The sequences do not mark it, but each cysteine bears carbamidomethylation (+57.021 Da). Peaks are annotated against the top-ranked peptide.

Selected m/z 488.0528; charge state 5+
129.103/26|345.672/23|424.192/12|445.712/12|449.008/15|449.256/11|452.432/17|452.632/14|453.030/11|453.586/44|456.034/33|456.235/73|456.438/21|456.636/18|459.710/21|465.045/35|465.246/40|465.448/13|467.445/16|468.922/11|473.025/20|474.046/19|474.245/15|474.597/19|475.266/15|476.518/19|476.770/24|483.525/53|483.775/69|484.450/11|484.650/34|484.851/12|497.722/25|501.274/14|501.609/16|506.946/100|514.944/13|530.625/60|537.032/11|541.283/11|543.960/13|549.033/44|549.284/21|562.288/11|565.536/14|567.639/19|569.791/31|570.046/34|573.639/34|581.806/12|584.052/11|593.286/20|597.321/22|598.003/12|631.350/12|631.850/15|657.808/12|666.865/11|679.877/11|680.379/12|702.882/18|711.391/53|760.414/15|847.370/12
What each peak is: {"424.192": "b7^2", "459.710": "b8^2", "465.045": "y23^5", "465.246": "y23^5 M+1", "465.448": "y23^5 M+2", "474.597": "y15^3", "484.450": "parent-H2O^5", "484.650": "parent-NH3^5", "484.851": "parent-NH3^5 M+1", "506.946": "y16^3", "530.625": "y17^3", "562.288": "y12-NH3^2", "573.639": "y18^3", "597.321": "y19^3", "702.882": "y15-NH3^2", "711.391": "y15^2", "847.370": "b7"}
Sequence: DKRSCAEAPPAIPRRGARGGGDAA [60%]
Neutral mass: 2435.228 Da

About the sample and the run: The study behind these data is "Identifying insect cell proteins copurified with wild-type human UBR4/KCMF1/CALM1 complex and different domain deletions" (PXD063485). Sample source (organism): Trichoplusia ni. Conditions of this sample: strain: High Five cells; material: purified recombinant human UBR4/KCMF1/CALM1 complex with copurified insect proteins; extract: HisTrap affinity and size-exclusion purification. Digestion of the proteins employed Asp-N. The fragmentation method was HCD, and the measurements were made on Orbitrap Exploris 480.